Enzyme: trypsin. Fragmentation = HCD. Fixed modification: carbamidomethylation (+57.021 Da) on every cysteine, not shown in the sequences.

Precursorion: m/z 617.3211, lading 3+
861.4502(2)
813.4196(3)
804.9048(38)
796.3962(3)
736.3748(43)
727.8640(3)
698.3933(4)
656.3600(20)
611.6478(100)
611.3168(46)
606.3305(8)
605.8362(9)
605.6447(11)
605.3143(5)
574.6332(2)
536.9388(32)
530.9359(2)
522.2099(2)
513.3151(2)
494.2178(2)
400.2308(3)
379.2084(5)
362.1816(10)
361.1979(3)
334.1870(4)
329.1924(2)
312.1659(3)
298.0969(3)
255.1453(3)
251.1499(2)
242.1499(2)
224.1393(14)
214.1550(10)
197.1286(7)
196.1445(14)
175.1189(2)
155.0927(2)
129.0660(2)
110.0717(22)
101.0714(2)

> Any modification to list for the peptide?
No.

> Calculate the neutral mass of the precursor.
1848.941 Da, calculated as (m/z − 1.00728) × 3.

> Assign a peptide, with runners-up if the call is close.
  QLHCTGALRDGQLAGPR | 99%

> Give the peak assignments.
p-NH3+++ 611.6478; p-H2O+++ 611.3168; y_14++ 736.3748; y_15++ 804.9048; y_15+++ 536.9388; imm H 110.0717; y_13++ 656.3600; b_2-H2O+ 224.1393; b_3-NH3+ 362.1816; a_2+ 214.1550; y_12++ 605.8362; b_3+ 379.2084; y_7+ 698.3933; HC internal 298.0969; y_8-NH3+ 796.3962; b_3-H2O+ 361.1979; y_3-NH3+ 312.1659; y_8+ 813.4196; y_14-NH3++ 727.8640; y_4+ 400.2308; y_2-NH3+ 255.1453; y_16+++ 574.6332; y_1+ 175.1189; b_2+ 242.1499; a_1+ 101.0714; b_4-NH3+ 522.2099; y_3+ 329.1924; y_16++ 861.4502; LH internal 251.1499; y_5+ 513.3151; GA internal 129.0660